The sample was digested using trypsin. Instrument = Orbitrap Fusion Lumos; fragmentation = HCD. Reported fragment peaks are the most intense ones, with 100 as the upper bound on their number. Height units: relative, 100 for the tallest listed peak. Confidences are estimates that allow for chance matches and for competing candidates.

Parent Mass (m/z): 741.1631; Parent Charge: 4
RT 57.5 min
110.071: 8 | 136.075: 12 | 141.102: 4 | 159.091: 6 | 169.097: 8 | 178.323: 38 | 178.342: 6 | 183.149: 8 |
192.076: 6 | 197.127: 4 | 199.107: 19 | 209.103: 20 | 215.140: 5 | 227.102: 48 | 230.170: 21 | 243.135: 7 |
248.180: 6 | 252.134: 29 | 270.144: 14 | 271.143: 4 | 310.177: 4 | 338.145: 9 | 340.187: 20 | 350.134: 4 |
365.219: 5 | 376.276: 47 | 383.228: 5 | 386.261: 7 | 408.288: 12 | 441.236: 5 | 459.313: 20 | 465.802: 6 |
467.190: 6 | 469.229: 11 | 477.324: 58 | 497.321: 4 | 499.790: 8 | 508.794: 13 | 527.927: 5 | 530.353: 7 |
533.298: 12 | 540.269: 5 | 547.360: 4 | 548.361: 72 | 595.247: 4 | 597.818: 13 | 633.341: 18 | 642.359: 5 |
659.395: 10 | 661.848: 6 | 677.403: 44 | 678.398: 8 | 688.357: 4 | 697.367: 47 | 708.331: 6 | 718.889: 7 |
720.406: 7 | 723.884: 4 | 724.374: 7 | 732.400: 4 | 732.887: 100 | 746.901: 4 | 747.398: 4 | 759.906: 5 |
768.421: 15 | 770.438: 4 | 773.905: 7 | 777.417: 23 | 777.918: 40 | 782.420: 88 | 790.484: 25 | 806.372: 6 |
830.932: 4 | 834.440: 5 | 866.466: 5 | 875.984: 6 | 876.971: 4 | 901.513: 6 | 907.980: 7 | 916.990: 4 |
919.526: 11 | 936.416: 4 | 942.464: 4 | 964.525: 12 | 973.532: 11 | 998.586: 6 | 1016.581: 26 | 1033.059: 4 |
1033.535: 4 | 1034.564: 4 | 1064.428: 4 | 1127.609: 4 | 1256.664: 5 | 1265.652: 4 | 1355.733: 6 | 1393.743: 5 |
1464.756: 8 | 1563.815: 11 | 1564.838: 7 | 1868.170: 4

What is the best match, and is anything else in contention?
AHEEQLK(tmt)EAQAVPATLPELEATK(tmt) [99%]

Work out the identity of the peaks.
732.89 [b11²⁺] | 782.42 [b12²⁺] | 548.36 [y3] | 477.32 [y2] | 227.10 [int PE] | 376.28 [y1] | 697.37 [b10²⁺] | 677.40 [y4] | 252.13 [int PAT-H2O] | 1016.58 [y7] | 790.48 [y5] | 230.17 [intact tag] | 209.10 [b2] | 340.19 [int LPE] | 459.31 [y2-H2O] | 199.11 [int PE-CO] | 633.34 [b9²⁺] | 270.14 [int PAT] | 508.79 [y7²⁺] | 597.82 [b8²⁺] | 533.30 [b7²⁺] | 964.53 [b16-H2O²⁺] | 973.53 [b16²⁺] | 1563.82 [b12] | 919.53 [y6] | 469.23 [int PELE] | 659.40 [y4-H2O] | 338.15 [b3] | 110.07 [Imm-H] | 499.79 [y7-H2O²⁺] | 1464.76 [b11] | 169.10 [int PA] | 243.14 [int EL] | 773.91 [b12-NH3²⁺] | 724.37 [b11-NH3²⁺] | 907.98 [b15-H2O²⁺] | 530.35 [y3-H2O] | 708.33 [b6] | 467.19 [b4] | 901.51 [y6-H2O] | 875.98 [y15-NH3²⁺] | 441.24 [int TLPE] | 383.23 [int PATL] | 215.14 [int TL] | 866.47 [b14²⁺] | 540.27 [int PELEA] | 916.99 [b15²⁺] | 688.36 [b10-H2O²⁺] | 723.88 [b11-H2O²⁺] | 595.25 [b5] | 197.13 [int VP] | 141.10 [int PA-CO]

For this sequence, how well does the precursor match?
+0.3 ppm, based on a calculated m/z of 741.1629.

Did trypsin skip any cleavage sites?
Yes, 1; the enzyme did not cut after K7.